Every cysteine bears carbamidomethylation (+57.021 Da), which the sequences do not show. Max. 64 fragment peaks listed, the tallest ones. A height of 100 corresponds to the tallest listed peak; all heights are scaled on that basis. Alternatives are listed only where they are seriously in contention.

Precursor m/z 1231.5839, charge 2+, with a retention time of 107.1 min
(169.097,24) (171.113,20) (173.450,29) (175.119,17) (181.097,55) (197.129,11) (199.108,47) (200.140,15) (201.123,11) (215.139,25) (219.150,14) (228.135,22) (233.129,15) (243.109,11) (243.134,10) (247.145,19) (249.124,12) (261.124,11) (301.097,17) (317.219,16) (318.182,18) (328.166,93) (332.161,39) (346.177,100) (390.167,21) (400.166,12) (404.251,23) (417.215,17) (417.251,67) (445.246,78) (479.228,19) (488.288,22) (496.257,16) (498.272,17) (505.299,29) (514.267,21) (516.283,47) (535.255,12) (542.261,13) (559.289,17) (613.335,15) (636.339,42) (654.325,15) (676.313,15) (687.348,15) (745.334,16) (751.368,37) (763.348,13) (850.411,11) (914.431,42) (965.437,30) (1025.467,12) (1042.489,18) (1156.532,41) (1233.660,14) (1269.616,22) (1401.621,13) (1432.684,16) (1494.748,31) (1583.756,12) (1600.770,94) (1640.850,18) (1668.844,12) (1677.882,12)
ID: PTFVACSVPAYLNQYDMTSGLK [0.99]
Mods: only the fixed ones
Elemental formula: C110H168N26O34S2
Theoretical neutral mass: 2461.1658 Da
Cleavages seen: 17 of 21
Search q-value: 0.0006
Taxon: Fusobacterium nucleatum
Measured neutral mass: 2461.153 Da
Stretches of unproven order: P1-T2, P9-A10, G20-K22
Assignments: 317.219: y3, 404.251: y4, 505.299: y5, 636.339: y6, 751.368: y7, 914.431: y8, 1042.489: y9, 1156.532: y10, 1269.616: y11, 1432.684: y12, 1600.770: y14, 199.108: b2, 346.177: b3, 445.246: b4, 516.283: b5, 676.313: b6, 763.348: b7, 1025.467: y9-NH3, 1583.756: y14-NH3, 965.437: y17-NH3++, 181.097: b2-H2O, 328.166: b3-H2O, 498.272: b5-H2O, 745.334: b7-H2O, 171.113: a2, 318.182: a3, 417.251: a4, 488.288: a5, 169.097: int. PA, 197.129: int. VP, 200.140: int. LN-CO, 219.150: int. FV-CO, 228.135: int. LN, 243.109: int. NQ, 247.145: int. FV, 249.124: int. TF, 332.161: int. PAY, 559.289: int. PAYLN, 687.348: int. PAYLNQ

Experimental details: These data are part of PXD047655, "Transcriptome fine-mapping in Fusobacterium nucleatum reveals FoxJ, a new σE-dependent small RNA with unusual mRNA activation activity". Organism of origin: Fusobacterium nucleatum subsp. nucleatum ATCC 23726. Recorded for this sample: strain: ATCC 23726; material: cells; genome: NZ_CP028109.1. Proteins were digested with trypsin. The fragmentation method was HCD, and the measurements were made on Orbitrap Fusion.